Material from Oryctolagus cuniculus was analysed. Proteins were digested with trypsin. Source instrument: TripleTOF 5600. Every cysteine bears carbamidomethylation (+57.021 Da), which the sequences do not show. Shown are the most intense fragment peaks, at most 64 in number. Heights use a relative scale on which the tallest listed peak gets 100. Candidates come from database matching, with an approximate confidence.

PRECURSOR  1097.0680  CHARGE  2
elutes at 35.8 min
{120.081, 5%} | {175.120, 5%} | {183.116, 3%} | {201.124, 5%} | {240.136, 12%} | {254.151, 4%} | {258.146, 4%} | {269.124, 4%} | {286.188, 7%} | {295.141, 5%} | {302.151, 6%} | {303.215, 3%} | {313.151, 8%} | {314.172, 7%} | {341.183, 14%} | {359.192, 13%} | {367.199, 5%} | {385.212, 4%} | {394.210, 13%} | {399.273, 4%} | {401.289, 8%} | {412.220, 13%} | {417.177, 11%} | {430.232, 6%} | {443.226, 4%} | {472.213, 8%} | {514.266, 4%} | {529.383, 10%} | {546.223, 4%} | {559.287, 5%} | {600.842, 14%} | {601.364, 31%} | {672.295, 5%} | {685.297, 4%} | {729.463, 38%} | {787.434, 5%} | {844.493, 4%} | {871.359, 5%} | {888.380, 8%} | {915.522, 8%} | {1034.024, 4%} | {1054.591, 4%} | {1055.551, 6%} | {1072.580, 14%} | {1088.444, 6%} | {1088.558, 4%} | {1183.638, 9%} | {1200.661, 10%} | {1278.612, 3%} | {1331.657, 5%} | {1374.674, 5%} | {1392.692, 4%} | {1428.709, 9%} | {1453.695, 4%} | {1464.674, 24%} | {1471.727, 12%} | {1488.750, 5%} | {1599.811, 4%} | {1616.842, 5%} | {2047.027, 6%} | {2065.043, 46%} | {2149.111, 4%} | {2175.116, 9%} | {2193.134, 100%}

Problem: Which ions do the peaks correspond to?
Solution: y2 +RK 303.215, y4 +IL 529.383, y6 +AE 729.463, y7 +D 844.493, y8 +A 915.522, y10 +ER 1200.661, y10++ 600.842, y14 1616.842, b3 +GTV 258.146, b4 +T 359.192, b5 +A 430.232, b12 1278.612, b14 +AD 1464.674, b19 2047.027, y2-NH3 286.188, y3-NH3 399.273, y9-NH3 1054.591, y10-NH3 1183.638, y14-NH3 1599.811, b3-H2O 240.136, b4-H2O 341.183, b5-H2O 412.220, b6-H2O 559.287, b13-H2O 1331.657, precursor-NH3++ 1088.558, precursor 2193.134, internal FPG 302.151, internal AEI 314.172, internal PGFD 417.177, internal DERA 472.213, internal PGFDE 546.223, immonium F 120.081

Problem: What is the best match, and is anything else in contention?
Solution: GTVTAFPGFDERADAEILRK 99%

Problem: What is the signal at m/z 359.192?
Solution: m/z 359.192, ion b4, the first 4 residues (GTVT), charge 1+.

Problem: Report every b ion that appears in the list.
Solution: b3, b4, b5, b12, b14 and b19.

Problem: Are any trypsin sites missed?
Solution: Missed after R12 and R19; count 2.

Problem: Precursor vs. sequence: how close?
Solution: The computed m/z is 1097.0686; the error is therefore -0.5 ppm.